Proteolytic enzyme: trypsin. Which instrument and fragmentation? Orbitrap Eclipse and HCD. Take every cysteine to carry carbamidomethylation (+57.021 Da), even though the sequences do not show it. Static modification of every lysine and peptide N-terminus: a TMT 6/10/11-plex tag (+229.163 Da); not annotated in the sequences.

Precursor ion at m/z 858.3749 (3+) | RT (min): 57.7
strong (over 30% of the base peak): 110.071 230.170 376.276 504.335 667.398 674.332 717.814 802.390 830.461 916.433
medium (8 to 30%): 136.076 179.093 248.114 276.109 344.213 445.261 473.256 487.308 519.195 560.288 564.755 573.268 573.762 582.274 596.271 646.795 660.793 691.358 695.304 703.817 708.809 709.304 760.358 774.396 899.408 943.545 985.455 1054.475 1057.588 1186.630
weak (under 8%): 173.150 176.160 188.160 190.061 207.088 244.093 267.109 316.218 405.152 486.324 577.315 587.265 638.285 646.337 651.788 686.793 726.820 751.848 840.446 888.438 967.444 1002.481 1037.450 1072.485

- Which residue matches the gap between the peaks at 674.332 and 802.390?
  Here the gap is 128.058, a match for glutamine (Q) with its residue mass of 128.059.

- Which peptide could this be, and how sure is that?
  NESNQNS[Phospho]S[Phospho]HENIYYQK
Estimated confidence: 99%
Alternatives: none

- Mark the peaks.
  110.07 is immonium H, 136.08 is immonium Y, 230.17 is cleaved tag, 244.09 is EN internal, 267.11 is HE internal, 316.22 is a(1), 344.21 is b(1), 376.28 is y(1), 445.26 is a(2), 473.26 is b(2), 486.32 is y(2)-H2O, 487.31 is y(2)-NH3, 504.34 is y(2), 560.29 is b(3), 646.34 is a(4), 667.40 is y(3), 674.33 is b(4), 774.40 is a(5), 802.39 is b(5), 830.46 is y(4), 888.44 is a(6), 899.41 is b(6)-NH3, 916.43 is b(6), 943.55 is y(5), 985.46 is b(7)-H3PO4, 1057.59 is y(6), 1186.63 is y(7)

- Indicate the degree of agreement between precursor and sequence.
  The calculated value is m/z 858.3752, and the resulting error is -0.4 ppm.

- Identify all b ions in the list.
  b1, b2, b3, b4, b5 and b6.

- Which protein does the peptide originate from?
  Basal complex transmembrane protein 1 (PF3D7_0611600, C6KSW1), residues 395 to 410.